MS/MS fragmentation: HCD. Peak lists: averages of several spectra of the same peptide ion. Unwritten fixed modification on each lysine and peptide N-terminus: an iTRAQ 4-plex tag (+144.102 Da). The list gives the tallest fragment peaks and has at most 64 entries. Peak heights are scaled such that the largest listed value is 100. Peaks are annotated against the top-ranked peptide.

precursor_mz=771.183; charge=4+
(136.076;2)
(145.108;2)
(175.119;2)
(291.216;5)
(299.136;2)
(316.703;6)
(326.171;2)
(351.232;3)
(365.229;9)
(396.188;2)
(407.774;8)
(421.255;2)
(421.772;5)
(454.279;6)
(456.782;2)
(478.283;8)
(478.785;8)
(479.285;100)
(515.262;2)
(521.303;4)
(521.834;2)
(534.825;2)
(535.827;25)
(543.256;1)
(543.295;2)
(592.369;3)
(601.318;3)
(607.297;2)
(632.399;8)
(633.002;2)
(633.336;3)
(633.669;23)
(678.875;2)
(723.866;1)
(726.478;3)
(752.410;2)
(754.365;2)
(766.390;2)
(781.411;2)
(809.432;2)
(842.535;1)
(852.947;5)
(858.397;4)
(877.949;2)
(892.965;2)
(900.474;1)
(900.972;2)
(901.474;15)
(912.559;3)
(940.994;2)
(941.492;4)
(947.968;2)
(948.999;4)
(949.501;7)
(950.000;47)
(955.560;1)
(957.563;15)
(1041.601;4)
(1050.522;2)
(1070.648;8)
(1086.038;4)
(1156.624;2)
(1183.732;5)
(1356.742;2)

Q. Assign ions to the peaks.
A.
291.216: y1
454.279: y2
726.478: y3
912.559: y4
456.782: y4(2+)
1041.601: y5
521.303: y5(2+)
1156.624: y6
1356.742: y8
678.875: y8(2+)
752.410: y9(2+)
809.432: y10(2+)
852.947: y11(2+)
901.474: y12(2+)
601.318: y12(3+)
950.000: y13(2+)
633.669: y13(3+)
632.399: b3
316.703: b3(2+)
365.229: b4(2+)
842.535: b5
421.772: b5(2+)
957.563: b6
479.285: b6(2+)
1070.648: b7
535.827: b7(2+)
1183.732: b8
592.369: b8(2+)
892.965: y12-NH3(2+)
940.994: y13-H2O(2+)
941.492: y13-NH3(2+)
299.136: PSN internal
326.171: PLD internal
396.188: PPSN internal
543.256: PPSNF internal
136.076: immonium Y
145.108: tag ion

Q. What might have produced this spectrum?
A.
1. KTNPLDLLPPSNFSLDEWKYK | 0.99